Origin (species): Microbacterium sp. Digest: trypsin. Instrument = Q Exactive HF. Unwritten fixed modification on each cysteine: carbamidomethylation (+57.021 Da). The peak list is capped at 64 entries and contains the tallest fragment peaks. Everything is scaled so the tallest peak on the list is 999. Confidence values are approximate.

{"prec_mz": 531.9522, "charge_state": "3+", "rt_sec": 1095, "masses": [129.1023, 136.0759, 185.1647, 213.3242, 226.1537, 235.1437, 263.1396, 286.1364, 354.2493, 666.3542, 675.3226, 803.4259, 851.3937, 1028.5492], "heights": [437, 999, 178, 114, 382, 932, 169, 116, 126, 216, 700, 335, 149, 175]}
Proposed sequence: VYTTTPKKPNSAMR (confidence 90%)
Modified residues: none
Precursor error: +0.2 ppm
Explained intensity: 80%
Bond coverage: 4 of 13
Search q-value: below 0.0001
Order not shown by the fragments: V1-Y2, P6-K7, P9-R14
Assignments: 136.0759 imm. Y, 226.1537 int. PK, 235.1437 a2, 263.1396 b2, 354.2493 int. PKK, 666.3542 y12++, 675.3226 y6, 803.4259 y7, 1028.5492 y9